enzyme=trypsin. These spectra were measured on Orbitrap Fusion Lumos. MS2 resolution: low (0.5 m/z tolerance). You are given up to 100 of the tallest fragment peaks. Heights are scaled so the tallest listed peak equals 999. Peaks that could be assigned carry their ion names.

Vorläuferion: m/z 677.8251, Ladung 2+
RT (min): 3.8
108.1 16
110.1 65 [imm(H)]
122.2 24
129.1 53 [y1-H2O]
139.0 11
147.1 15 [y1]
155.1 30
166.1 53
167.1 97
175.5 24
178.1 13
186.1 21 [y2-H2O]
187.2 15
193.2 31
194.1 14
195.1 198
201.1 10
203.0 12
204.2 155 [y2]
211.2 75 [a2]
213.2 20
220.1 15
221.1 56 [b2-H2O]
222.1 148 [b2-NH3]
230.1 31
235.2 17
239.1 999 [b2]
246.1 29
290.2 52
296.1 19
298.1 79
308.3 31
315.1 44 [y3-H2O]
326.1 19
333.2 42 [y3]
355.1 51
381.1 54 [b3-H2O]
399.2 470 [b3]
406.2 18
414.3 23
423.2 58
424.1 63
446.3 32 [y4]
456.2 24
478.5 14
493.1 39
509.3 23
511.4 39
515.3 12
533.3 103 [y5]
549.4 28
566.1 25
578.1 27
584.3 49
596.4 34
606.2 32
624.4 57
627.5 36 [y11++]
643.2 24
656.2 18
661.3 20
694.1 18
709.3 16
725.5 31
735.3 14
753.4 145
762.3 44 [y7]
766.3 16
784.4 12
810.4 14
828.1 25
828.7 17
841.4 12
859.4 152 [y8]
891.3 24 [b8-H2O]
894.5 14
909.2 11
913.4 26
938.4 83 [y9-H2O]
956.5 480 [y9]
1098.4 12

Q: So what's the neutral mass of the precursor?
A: Neutral mass = 2 × (m/z − 1.00728) = 1353.636 Da.

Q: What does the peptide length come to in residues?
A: The peptide is 12 residues long.

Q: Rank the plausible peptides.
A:
1. THC[Carbamidomethyl]PPTQSLEGK | 0.99

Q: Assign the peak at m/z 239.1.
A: Assignment for m/z 239.1: b2, i.e. the first 2 residues (TH), charge 1+.

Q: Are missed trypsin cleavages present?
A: Zero.